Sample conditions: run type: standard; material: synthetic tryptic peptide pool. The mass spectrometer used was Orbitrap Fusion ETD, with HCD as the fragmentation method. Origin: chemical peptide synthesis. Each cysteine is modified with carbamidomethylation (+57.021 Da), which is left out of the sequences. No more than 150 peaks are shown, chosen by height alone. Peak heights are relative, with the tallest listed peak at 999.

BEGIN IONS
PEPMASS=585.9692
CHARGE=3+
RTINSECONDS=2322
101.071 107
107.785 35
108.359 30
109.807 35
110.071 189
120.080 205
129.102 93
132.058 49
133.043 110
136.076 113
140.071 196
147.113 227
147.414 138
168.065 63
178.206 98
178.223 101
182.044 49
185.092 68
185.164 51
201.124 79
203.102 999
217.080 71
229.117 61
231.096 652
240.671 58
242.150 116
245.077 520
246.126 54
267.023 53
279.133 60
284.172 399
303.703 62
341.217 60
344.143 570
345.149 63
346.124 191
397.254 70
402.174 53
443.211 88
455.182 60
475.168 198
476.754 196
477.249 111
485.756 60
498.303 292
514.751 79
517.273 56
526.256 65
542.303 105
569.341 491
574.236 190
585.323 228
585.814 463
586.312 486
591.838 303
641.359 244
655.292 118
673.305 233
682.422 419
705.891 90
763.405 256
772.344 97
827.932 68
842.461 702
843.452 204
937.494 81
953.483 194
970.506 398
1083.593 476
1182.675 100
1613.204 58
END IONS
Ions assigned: y1 at 147.11, y2 at 284.17, y3 at 397.25, y4 at 498.30, y5 at 569.34, y6 at 682.42, y7 at 842.46, y8 at 970.51, y8++ at 485.76, y9 at 1083.59, y9++ at 542.30, y10 at 1182.68, y10++ at 591.84, y11++ at 641.36, y12++ at 705.89, y13++ at 763.41, y14++ at 827.93, b2 at 231.10, b3 at 346.12, b4 at 475.17, b5 at 574.24, b6 at 673.31, y1-H2O at 129.10, y8-NH3 at 953.48, y8-H2O++ at 476.75, y8-NH3++ at 477.25, b6-H2O at 655.29, a2 at 203.10, int EV-CO at 201.12, int ED-CO at 217.08, int EV at 229.12, int LQ at 242.15, int ED at 245.08, int VLQ at 341.22, int DEV at 344.14, int LQC at 402.17, int DEVV at 443.21, immonium Q at 101.07, immonium H at 110.07, immonium C(cam) at 133.04, int DEV iso1 at 345.15, y7 iso1 at 843.45
Matches:
#1 TEDEVVLQCIATIHK (near certain, 99%)
Modifications: only the fixed ones
Error: -0.9 ppm
Intensity explained: 76%
Order not shown by the fragments: none